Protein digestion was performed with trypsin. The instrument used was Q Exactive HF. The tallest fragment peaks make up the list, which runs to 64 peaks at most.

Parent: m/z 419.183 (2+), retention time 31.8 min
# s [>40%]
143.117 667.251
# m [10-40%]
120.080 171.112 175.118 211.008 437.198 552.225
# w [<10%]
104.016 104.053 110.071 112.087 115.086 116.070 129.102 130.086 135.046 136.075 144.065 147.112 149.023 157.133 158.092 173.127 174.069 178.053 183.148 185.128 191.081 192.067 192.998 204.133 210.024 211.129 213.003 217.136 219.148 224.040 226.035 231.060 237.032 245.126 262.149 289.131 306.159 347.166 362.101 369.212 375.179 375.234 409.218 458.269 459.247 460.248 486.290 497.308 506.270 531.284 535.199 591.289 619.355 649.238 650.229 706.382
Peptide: GIDDMMR
Confidence: 65%
Alternatives: GLDDMMR - 35%
Mass alone cannot separate the I and L versions.
Precursor neutral mass: 836.351 Da
What each peak is for the first candidate: 104.053 imm. M | 112.087 imm. R-17 | 143.117 a2 | 158.092 y1-17 | 171.112 b2 | 175.118 y1 | 231.060 int. DD | 289.131 y2-17 | 306.159 y2 | 362.101 int. DDM | 437.198 y3 | 535.199 y4-17 | 552.225 y4 | 649.238 y5-18 | 650.229 y5-17 | 667.251 y5